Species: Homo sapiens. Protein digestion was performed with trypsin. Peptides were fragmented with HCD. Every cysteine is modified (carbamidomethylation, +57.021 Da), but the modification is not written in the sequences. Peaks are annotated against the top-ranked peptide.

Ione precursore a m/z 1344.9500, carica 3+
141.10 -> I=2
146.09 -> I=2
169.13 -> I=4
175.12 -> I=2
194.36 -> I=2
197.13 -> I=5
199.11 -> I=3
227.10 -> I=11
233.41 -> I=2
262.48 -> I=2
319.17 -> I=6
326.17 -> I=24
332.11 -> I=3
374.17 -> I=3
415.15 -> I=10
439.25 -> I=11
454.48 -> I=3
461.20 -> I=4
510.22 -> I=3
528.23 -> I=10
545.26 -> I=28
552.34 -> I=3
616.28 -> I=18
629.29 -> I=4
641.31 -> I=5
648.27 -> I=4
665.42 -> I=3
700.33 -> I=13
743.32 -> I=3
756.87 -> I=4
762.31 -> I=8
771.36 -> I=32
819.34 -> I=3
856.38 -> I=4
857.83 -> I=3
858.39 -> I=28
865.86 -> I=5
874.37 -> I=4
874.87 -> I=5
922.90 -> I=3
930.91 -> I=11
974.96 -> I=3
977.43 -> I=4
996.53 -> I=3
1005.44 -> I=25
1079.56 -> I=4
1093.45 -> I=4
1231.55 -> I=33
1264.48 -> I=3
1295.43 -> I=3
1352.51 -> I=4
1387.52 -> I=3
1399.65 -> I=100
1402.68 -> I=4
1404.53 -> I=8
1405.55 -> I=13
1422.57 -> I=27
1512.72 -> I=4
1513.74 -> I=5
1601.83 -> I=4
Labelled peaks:
175.12,y1 +R
319.17,y3 +SG
545.26,y5 +PE
771.36,y7 +PE
858.39,y8 +S
1231.55,y11 +PEF
616.28,y11++
1399.65,y13 +PA
700.33,y13++
1512.72,y14 +L
756.87,y14++
1513.74,y29++
528.23,y5-NH3
922.90,b17-H2O++
169.13,int. PV-CO
197.13,int. PV
199.11,int. PE-CO
227.10,int. PE
326.17,int. PVE
332.11,int. SDE
374.17,int. PEF
439.25,int. PVEL
461.20,int. PEFS
552.34,int. PVELI
629.29,int. PAPEFS
665.42,int. PVELIL
Best hit: [+42.0106]-LHDNQNGWSGDSAPVELILSDETLPAPEFSPEPESGR - fairly high
PTMs: acetylation on the N-terminus
Molecular formula: C175H262N46O64
Share of listed intensity explained: 65%
From protein: Alpha-1B-glycoprotein (A1BG, P04217)
Residues: 283-319
Residues whose order the peaks leave open: L1-W8, S9-T23, P25-A26, P27-F29, P31-E32, P33-E34, S35-G36